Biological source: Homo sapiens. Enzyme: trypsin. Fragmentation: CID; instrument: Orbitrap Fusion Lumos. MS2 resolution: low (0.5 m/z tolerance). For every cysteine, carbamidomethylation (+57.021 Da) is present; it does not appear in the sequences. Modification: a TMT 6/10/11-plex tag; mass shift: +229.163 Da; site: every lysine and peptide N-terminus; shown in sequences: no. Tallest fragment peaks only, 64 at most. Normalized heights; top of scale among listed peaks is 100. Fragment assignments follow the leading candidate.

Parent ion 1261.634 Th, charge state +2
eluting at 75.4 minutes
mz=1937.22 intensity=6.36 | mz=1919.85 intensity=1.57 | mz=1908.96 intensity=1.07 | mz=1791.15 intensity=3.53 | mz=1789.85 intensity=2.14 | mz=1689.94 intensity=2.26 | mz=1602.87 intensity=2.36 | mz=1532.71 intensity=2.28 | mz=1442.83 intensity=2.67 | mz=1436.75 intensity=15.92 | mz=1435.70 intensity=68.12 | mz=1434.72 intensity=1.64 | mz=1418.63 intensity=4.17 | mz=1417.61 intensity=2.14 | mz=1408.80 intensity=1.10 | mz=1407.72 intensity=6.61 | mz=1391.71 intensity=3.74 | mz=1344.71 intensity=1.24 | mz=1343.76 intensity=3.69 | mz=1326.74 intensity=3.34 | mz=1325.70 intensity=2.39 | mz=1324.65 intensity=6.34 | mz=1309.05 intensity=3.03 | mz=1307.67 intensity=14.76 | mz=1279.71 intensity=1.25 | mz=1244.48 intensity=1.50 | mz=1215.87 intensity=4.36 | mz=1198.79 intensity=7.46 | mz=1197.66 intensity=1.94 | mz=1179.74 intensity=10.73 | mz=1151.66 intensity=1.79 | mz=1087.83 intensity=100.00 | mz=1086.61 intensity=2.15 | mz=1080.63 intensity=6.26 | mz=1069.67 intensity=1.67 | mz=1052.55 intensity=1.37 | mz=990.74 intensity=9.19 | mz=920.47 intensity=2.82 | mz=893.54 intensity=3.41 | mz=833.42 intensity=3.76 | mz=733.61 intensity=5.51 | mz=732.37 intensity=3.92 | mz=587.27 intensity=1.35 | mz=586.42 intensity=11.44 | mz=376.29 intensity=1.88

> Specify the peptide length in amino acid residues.
A total of 17 residues.

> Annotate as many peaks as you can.
1087.83 y7, 1435.70 b10, 1436.75 b10 13C, 1307.67 b9, 586.42 y3 or b3-NH3, 1179.74 b8, 990.74 y6, 1198.79 y8-NH3, 1407.72 a10, 1080.63 b7, 733.61 y4, 1215.87 y8, 1418.63 b10-NH3, 732.37 b4, 833.42 b5, 1343.76 y9, 1791.15 y13, 893.54 y5, 1326.74 y9-NH3, 920.47 b6, 1442.83 y10, 1602.87 y11, 1532.71 b11, 1689.94 y12, 1789.85 b13, 1417.61 b10-H2O, 376.29 y1, 1069.67 y7-H2O, 1344.71 y9 13C

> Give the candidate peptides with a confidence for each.
1) VNCETSCVQQPPCFPLK (confidence 0.99)